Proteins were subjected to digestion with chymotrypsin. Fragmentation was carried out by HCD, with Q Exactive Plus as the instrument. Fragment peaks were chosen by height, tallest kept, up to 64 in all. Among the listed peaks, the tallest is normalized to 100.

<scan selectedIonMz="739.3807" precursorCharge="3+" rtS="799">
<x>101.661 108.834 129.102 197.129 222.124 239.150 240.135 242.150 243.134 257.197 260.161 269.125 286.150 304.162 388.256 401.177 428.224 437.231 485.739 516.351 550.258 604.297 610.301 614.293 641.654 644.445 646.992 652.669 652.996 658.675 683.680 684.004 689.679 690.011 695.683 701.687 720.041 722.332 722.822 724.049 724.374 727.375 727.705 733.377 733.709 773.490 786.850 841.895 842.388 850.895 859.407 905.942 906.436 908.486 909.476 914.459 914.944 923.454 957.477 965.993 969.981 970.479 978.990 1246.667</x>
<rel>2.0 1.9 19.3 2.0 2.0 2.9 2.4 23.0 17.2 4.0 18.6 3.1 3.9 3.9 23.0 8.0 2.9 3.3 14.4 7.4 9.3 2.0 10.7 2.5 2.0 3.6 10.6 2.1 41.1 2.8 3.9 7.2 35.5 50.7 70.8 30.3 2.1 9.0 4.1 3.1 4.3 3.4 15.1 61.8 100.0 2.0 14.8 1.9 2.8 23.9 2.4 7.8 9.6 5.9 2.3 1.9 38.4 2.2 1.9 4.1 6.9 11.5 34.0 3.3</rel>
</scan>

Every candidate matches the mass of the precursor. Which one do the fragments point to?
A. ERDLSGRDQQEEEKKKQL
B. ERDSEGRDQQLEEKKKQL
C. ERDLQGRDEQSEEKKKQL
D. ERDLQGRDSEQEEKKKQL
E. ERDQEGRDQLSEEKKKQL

It's C: ERDLQGRDEQSEEKKKQL.

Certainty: almost certain
What each peak is: [(260.161, "y(2)"), (388.256, "y(3)"), (516.351, "y(4)"), (644.445, "y(5)"), (773.490, "y(6)"), (1246.667, "y(10)"), (908.486, "y(15)^2+"), (965.993, "y(16)^2+"), (286.150, "b(2)"), (401.177, "b(3)"), (428.224, "b(7)^2+"), (970.479, "b(8)"), (485.739, "b(8)^2+"), (550.258, "b(9)^2+"), (614.293, "b(10)^2+"), (722.332, "b(12)^2+"), (786.850, "b(13)^2+"), (850.895, "b(14)^2+"), (914.944, "b(15)^2+"), (978.990, "b(16)^2+"), (242.150, "y(2)-H2O"), (243.134, "y(2)-NH3"), (957.477, "y(16)-NH3^2+"), (269.125, "b(2)-NH3"), (841.895, "b(14)-H2O^2+"), (842.388, "b(14)-NH3^2+"), (905.942, "b(15)-H2O^2+"), (906.436, "b(15)-NH3^2+"), (969.981, "b(16)-H2O^2+"), (733.377, "parent-H2O^3+"), (733.709, "parent-NH3^3+"), (257.197, "int KK")]